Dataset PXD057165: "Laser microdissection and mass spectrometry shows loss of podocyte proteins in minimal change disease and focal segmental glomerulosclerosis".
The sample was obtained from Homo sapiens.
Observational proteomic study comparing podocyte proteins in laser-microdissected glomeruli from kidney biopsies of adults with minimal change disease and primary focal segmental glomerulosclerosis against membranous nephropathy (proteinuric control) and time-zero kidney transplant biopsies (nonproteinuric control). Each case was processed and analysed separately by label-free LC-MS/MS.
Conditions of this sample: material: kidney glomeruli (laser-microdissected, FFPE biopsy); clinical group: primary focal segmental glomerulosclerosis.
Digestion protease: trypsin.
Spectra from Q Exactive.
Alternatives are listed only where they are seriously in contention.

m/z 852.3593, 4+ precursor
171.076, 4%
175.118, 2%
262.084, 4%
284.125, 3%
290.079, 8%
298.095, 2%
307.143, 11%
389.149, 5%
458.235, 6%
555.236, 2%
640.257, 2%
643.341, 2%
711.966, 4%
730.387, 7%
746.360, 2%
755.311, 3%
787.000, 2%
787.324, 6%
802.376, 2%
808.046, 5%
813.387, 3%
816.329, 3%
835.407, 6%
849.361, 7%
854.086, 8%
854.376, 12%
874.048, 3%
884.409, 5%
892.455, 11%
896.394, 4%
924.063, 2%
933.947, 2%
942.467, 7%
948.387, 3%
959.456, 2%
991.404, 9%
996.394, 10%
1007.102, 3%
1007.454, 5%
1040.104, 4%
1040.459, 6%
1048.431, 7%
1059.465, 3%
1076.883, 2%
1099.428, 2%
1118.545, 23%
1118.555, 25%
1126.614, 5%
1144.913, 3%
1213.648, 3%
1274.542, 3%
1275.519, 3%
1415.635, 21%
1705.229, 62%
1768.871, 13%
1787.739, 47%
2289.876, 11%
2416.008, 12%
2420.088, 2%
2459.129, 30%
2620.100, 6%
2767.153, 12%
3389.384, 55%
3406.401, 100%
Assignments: 307.14 -> y2 +C[Carbamidomethyl]K; 892.46 -> y8; 1118.56 -> y10 +PE; 1415.64 -> y12 +C[Carbamidomethyl]H; 1787.74 -> y15 +PC[Carbamidomethyl]D; 787.00 -> y20 3+; 2416.01 -> y21 +G; 2620.10 -> y23 +GF; 874.05 -> y23 3+; 2767.15 -> y24 +F; 290.08 -> b2 +C[Carbamidomethyl]E; 389.15 -> b3 +V; 640.26 -> b5 +NH; 787.32 -> b6 +F; 991.40 -> b8 +GF; 1048.43 -> b9 +G; 1274.54 -> b11 +PE; 996.39 -> b17 2+; 730.39 -> y6-H2O; 262.08 -> a2; 3406.40 -> precursor; 284.13 -> GPE internal
Top hit: C[Carbamidomethyl]EVNHFGFGPEGC[Carbamidomethyl]KPC[Carbamidomethyl]DC[Carbamidomethyl]HPEGSLSLQC[Carbamidomethyl]K - 0.90
PTMs: carbamidomethylation on C1, carbamidomethylation on C13, carbamidomethylation on C16, carbamidomethylation on C18 and carbamidomethylation on C28 | Elemental formula: C141H212N42O47S5 | Calculated monoisotopic mass: 3405.4094 Da | Share of listed intensity explained: 48% | Bond coverage: 12 of 28 | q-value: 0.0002 | Protein match: Laminin subunit gamma-1 (LAMC1, P11047) | Protein positions: 968-996 | Protein's organism: Homo sapiens | Order not shown by the fragments: C1-E2, N4-H5, G7-F8, P10-E11, G12-K14, P15-D17, C18-H19, P20-E21, G22-Q27, C28-K29